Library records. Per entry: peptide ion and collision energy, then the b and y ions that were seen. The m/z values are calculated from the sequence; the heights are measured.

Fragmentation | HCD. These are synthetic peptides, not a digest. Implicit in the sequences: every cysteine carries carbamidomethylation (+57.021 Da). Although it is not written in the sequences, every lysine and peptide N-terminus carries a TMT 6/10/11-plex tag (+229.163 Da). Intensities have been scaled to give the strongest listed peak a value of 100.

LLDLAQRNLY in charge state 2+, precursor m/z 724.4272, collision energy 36
(182.08,3) <y1>;
(295.17,3) <y2>;
(343.25,40) <b1>;
(456.34,18) <b2>;
(520.33,20) <b7²⁺>;
(565.31,7) <y4>;
(571.37,100) <b3>;
(577.35,22) <b8²⁺>;
(633.89,11) <b9²⁺>;
(684.45,46) <b4>;
(693.37,6) <y5>;
(755.49,44) <b5>;
(764.40,11) <y6>;
(877.49,94) <y7>;
(883.55,23) <b6>;
(992.52,22) <y8>;
(1105.60,34) <y9>

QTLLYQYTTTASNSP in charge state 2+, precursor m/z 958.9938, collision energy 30
(116.07,15) <y1>;
(203.10,29) <y2>;
(358.23,11) <b1>;
(459.28,11) <b2>;
(475.21,4) <y5>;
(572.36,37) <b3>;
(576.26,3) <y6>;
(685.44,94) <b4>;
(848.51,61) <b5>;
(976.57,100) <b6>;
(1139.63,50) <b7>;
(1240.68,34) <b8>;
(1341.73,14) <b9>;
(1442.77,13) <b10>;
(1513.81,7) <b11>;
(1600.84,8) <b12>

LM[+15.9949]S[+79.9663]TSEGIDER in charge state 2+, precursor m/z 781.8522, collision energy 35
(175.12,26) <y1>;
(304.16,100) <y2>;
(343.25,16) <b1>;
(419.19,3) <y3>;
(490.29,3) <b2>;
(532.27,1) <y4>;
(589.29,11) <y5>;
(718.34,3) <y6>;
(805.37,4) <y7>;
(906.42,7) <y8>;
(1259.54,1) <b9>

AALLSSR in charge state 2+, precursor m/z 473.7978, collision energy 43
(175.12,51) <y1>;
(262.15,7) <y2>;
(301.21,32) <b1>;
(349.18,8) <y3>;
(372.24,67) <b2>;
(462.27,8) <y4>;
(485.33,100) <b3>;
(575.35,6) <y5>;
(598.41,31) <b4>;
(646.39,15) <y6>;
(685.44,11) <b5>

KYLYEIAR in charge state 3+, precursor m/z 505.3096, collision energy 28
(175.12,63) <y1>;
(246.16,3) <y2>;
(294.22,27) <b1²⁺>;
(359.24,29) <y3>;
(375.75,21) <b2²⁺>;
(432.29,34) <b3²⁺>;
(488.28,8) <y4>;
(513.82,27) <b4²⁺>;
(578.34,100) <b5²⁺>;
(634.89,47) <b6²⁺>;
(651.35,17) <y5>;
(670.40,31) <b7²⁺>;
(764.43,6) <y6>;
(927.49,6) <y7>